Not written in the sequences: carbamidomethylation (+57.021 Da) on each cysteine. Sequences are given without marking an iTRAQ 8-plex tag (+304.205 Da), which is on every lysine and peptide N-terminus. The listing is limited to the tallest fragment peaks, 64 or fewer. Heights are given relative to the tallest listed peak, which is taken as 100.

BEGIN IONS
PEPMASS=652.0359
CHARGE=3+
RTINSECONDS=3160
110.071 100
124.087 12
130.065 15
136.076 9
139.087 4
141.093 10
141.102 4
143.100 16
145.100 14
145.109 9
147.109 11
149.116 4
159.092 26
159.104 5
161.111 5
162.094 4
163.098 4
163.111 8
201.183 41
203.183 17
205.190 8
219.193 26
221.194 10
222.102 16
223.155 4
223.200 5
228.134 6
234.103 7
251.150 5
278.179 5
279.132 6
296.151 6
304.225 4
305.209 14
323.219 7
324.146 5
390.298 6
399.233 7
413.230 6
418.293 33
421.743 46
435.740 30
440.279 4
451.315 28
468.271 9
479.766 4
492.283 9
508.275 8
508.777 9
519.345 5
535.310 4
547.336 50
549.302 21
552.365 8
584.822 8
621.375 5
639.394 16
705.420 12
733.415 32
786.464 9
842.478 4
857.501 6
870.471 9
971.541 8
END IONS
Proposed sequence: IEWHLNAFSTK
P(correct): 0.99
Modifications: only the fixed ones
Elemental formula: C77[13C]14H140N22[15N]2O23
Calculated monoisotopic mass: 1953.0934 Da
Precursor mass error: -3.8 ppm
Explained intensity: 54%
Bonds covered: 10 of 10
Protein match: Collagen alpha-1(XIV) chain (COL14A1, Q05707)
Position in protein: 208-218
What each peak is: [(110.07, "H immonium"), (159.09, "W immonium"), (223.16, "internal HL-CO"), (228.13, "internal LN"), (251.15, "internal HL"), (296.15, "internal WH-CO"), (305.21, "cleaved tag"), (324.15, "internal WH"), (390.30, "a1"), (418.29, "b1"), (435.74, "b4^2"), (451.32, "y1"), (492.28, "b5^2"), (519.35, "a2"), (547.34, "b2"), (549.30, "b6^2"), (552.37, "y2"), (584.82, "b7^2"), (639.39, "y3"), (705.42, "a3"), (733.42, "b3"), (786.46, "y4"), (842.48, "a4"), (857.50, "y5"), (870.47, "b4"), (971.54, "y6")]

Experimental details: Organism of origin: Homo sapiens. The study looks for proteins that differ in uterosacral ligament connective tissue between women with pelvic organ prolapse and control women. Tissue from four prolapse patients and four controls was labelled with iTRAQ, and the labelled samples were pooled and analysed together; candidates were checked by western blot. Sample conditions: material: uterosacral ligament connective tissue. Enzyme: trypsin. Spectra from Q Exactive.